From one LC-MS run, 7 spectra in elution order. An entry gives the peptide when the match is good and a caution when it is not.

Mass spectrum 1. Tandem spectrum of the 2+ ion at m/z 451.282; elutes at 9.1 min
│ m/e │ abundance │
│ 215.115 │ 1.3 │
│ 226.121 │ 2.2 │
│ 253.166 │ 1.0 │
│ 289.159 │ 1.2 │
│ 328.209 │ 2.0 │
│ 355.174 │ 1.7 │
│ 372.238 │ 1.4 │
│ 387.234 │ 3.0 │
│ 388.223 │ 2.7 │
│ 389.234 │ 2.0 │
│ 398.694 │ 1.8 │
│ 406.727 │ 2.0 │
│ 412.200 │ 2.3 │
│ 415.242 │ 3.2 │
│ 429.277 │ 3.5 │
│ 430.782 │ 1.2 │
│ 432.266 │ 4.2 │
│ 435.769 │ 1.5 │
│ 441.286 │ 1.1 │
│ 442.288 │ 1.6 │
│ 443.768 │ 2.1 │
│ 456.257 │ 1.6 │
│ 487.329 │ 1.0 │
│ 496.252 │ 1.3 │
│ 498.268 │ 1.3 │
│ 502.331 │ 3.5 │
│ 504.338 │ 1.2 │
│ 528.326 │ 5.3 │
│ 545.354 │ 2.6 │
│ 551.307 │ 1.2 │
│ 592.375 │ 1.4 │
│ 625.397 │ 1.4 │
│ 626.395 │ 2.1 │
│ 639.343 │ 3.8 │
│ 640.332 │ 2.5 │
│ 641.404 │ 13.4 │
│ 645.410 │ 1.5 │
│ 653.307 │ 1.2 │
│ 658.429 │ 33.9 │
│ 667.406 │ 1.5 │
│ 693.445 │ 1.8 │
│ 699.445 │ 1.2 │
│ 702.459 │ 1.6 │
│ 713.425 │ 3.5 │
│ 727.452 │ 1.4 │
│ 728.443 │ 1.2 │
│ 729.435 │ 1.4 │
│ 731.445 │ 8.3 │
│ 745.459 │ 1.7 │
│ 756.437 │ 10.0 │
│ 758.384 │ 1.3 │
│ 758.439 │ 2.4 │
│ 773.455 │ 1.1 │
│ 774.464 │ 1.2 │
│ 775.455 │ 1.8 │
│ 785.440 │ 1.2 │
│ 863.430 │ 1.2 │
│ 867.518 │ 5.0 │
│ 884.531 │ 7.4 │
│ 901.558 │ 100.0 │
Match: KDLLRTR
Confidence: high, 95%
Explained intensity: 66%; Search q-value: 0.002
Peaks accounted for: 432.27 [y3 +RTR]; 545.35 [y4 +L]; 658.43 [y5 +L]; 773.46 [y6 +D]; 387.23 [y6²⁺]; 626.40 [b5]; 727.45 [b6 +T]; 415.24 [y3-NH3]; 528.33 [y4-NH3]; 641.40 [y5-NH3]; 756.44 [y6-NH3]; 226.12 [b2-H2O]; 699.45 [a6]; 901.56 [precursor]

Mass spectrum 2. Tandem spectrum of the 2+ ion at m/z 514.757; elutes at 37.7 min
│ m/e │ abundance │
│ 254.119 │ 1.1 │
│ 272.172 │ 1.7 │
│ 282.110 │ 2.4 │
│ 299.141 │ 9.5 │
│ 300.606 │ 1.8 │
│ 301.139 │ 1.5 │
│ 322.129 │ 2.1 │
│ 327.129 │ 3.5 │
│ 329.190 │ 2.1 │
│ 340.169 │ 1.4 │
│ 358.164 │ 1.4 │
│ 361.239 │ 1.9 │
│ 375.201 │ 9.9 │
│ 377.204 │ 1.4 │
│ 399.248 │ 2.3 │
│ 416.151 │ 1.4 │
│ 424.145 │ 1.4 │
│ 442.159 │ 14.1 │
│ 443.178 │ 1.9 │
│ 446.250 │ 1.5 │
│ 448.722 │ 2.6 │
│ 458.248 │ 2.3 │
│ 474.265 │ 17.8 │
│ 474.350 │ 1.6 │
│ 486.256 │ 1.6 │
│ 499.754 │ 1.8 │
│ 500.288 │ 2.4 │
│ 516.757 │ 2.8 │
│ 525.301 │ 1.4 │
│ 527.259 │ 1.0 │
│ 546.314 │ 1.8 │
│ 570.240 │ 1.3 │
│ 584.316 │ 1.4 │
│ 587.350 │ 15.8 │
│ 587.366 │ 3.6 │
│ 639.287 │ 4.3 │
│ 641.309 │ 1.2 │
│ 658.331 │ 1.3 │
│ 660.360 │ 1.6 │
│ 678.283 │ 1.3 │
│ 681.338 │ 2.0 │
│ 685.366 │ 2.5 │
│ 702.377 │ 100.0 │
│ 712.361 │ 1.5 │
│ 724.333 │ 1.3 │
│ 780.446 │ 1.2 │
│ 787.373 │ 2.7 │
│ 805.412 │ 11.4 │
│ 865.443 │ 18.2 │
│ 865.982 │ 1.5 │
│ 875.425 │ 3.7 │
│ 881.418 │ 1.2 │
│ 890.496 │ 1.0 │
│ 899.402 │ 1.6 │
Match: unassigned

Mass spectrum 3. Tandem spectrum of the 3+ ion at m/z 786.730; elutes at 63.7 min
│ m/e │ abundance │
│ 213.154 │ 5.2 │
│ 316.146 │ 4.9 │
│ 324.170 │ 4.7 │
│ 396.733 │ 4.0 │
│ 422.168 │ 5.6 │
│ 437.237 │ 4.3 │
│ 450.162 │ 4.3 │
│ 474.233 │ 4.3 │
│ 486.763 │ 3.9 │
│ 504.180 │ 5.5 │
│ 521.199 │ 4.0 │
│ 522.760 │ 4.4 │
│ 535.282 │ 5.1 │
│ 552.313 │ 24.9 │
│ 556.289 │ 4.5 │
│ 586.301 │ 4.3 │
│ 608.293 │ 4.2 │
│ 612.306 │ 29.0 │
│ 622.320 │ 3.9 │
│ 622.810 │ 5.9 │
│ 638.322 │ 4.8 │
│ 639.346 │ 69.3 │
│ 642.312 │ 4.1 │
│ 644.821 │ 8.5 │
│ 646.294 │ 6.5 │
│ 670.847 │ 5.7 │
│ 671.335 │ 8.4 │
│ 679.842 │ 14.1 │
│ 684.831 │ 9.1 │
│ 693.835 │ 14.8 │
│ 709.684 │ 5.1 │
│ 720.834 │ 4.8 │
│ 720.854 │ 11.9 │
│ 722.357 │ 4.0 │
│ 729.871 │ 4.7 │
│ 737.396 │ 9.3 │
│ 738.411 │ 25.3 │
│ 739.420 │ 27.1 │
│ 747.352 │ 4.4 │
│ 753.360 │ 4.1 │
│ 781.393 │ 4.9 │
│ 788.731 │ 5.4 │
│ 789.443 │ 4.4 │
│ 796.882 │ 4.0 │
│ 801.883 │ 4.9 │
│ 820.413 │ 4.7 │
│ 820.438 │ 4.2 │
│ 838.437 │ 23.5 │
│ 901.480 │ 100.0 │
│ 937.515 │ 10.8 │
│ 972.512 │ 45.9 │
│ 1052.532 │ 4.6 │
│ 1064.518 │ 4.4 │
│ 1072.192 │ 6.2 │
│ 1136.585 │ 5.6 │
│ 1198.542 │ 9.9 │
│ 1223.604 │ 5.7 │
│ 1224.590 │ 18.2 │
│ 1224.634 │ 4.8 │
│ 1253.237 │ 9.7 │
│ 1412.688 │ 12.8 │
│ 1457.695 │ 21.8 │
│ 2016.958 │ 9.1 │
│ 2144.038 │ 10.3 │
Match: not identified

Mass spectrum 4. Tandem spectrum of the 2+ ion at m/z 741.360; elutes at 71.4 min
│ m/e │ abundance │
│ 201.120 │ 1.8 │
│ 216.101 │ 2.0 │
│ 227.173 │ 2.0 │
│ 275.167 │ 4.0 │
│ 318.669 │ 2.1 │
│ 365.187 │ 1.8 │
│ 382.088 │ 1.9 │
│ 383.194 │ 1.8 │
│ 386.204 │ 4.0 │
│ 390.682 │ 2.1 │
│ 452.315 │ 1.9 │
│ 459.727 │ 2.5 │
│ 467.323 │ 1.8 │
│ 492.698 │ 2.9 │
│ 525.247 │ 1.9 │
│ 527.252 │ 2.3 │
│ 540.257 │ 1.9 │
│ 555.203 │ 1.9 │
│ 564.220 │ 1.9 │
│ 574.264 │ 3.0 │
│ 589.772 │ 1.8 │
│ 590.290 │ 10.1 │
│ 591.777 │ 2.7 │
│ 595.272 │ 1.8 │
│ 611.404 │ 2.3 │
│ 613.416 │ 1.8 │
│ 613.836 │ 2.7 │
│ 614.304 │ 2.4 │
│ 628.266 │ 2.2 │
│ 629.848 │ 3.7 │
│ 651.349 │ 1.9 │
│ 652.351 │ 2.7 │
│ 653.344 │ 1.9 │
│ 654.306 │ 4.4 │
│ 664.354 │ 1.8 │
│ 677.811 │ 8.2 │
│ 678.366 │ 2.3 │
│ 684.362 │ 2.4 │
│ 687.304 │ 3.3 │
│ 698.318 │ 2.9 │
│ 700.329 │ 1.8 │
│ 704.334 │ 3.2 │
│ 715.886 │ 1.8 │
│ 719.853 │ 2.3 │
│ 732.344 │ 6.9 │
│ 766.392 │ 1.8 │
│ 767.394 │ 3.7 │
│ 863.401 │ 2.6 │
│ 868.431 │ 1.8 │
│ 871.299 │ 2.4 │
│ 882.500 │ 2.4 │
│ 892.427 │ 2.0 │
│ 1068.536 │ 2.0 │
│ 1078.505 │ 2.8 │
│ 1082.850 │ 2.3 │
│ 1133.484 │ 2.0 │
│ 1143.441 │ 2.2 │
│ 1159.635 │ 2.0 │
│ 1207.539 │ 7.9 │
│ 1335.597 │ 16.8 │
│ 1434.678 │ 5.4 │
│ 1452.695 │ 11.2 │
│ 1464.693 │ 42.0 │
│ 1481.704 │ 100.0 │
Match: no confident match

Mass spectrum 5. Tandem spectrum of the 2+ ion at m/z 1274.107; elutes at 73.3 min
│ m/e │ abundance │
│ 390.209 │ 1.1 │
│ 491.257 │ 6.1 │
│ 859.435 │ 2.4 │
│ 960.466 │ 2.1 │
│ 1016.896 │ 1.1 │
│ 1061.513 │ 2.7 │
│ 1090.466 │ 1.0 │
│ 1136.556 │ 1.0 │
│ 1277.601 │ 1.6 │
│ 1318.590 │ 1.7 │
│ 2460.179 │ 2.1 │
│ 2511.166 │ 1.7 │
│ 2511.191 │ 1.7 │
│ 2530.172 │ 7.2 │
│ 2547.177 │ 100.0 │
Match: not identified

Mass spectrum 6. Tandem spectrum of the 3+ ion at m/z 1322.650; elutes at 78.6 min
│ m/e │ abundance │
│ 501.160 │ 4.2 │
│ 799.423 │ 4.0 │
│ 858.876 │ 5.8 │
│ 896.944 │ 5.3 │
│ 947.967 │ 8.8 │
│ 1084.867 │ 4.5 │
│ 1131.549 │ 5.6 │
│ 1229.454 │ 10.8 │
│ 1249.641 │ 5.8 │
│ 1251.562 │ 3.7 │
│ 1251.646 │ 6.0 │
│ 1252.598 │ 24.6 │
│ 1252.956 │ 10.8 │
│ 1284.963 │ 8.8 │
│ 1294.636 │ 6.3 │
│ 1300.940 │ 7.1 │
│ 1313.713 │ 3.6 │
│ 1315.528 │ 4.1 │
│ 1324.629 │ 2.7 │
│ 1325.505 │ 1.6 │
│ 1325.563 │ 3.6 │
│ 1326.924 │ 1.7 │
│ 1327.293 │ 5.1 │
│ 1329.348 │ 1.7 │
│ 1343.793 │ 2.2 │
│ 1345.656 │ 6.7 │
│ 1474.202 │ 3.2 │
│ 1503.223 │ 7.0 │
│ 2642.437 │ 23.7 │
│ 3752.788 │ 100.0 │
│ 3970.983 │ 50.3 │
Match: unknown

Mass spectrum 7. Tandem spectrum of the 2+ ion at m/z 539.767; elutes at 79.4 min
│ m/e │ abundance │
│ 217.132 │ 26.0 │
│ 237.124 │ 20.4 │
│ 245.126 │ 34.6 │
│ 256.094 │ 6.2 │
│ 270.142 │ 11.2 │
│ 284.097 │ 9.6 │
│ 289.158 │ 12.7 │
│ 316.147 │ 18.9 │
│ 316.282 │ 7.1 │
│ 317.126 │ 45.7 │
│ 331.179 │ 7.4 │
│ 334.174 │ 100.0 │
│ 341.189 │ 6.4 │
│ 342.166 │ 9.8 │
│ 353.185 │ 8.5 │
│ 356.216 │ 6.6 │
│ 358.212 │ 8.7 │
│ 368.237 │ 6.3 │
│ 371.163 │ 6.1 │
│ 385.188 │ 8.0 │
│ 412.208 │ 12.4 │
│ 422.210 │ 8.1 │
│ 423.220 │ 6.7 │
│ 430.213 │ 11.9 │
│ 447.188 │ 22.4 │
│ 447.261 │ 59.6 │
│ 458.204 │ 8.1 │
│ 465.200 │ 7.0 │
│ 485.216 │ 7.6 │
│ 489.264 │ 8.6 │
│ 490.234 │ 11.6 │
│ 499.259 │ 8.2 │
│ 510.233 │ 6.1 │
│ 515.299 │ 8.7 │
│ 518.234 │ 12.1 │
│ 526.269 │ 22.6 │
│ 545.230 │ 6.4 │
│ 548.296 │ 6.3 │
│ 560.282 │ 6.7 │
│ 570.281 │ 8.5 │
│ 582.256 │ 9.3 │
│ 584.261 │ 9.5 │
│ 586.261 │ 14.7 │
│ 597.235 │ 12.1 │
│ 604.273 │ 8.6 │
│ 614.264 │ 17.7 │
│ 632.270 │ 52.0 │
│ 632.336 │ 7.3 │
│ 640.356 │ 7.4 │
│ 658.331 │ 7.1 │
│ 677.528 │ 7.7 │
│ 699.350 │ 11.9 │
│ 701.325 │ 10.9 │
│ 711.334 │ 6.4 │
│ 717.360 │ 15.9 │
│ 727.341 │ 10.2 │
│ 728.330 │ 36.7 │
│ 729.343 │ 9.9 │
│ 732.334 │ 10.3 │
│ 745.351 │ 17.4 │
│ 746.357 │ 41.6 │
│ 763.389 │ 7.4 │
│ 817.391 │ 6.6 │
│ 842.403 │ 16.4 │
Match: none found

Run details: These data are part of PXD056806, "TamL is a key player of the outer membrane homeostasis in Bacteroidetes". Origin (species): Flavobacterium johnsoniae. Conditions of this sample: medium: CYE medium. Enzyme used for proteolysis: trypsin. Spectra were acquired on timsTOF Pro.